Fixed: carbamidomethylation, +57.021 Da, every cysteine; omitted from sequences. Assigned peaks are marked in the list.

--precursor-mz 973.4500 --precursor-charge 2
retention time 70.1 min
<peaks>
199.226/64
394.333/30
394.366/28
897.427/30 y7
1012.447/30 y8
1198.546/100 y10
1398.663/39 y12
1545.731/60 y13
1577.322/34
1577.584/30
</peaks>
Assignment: EDGVFSISVDNTCSLFR
Confidence: 90%
Other possibilities: nothing close
Calculated monoisotopic mass: 1944.8887 Da; Share of listed intensity explained: 58%; Cleavages seen: 5 of 16; Source protein: GMP synthase [glutamine-hydrolyzing] (GMPS, A0A3Q1LUN6); Position in protein: 146-162; Protein's organism: Bos taurus; Order not fixed by the main ion series: E1-V4, S6-I7, S8-V9, N11-R17

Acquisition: Organism of origin: Bos taurus. Recorded for this sample: strain: TBL20 (BL20 infected with Theileria annulata Hissar); material: extracellular vesicles from culture supernatant; treatment: Theileria annulata infection; time: 12 hours conditioning; medium: RPMI with 20% EV-depleted fetal calf serum; extract: ultracentrifugation EV pellet, tryptic digest. Digestion was done with trypsin. Measured on Q Exactive.